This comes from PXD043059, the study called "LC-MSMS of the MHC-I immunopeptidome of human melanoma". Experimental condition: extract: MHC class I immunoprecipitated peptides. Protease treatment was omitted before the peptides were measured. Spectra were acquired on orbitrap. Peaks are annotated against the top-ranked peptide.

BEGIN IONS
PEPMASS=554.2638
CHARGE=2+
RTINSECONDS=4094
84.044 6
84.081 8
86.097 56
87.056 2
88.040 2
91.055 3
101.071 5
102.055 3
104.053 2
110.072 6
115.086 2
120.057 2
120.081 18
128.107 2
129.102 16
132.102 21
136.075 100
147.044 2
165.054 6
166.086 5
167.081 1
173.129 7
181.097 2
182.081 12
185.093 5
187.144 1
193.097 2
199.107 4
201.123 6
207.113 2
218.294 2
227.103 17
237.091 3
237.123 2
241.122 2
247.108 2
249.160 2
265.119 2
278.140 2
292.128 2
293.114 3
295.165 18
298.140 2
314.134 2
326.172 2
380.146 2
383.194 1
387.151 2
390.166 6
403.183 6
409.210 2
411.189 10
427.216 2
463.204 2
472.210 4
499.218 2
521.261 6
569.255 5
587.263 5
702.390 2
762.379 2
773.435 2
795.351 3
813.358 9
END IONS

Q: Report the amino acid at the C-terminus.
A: The residue is leucine or isoleucine (L/I).

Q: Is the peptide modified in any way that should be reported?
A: No, none.

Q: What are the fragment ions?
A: imm(Y) 136.075, imm(L/I) 86.097, y1 132.102, y2 295.165, int. PE 227.103, int. PSPE 411.189, b8 813.358, a2 173.129, imm(E-H2O) 84.044, b2 201.123, int. PEY 390.166, y4 521.261, b4 403.183, b6 587.263, b6-H2O 569.255, int. SP 185.093, int. PE-CO 199.107, b8-H2O 795.351, imm(E) 102.055, int. EY 293.114, int. SPE 314.134, int. EY-CO 265.119, imm(D) 88.040, b3-H2O 298.140, int. DSPS 387.151, int. SP-H2O 167.081

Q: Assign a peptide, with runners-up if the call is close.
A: VTDSPSPEYL [99%]

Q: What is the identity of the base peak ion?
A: What appears at m/z 136.075 is imm(Y), namely the immonium ion of tyrosine.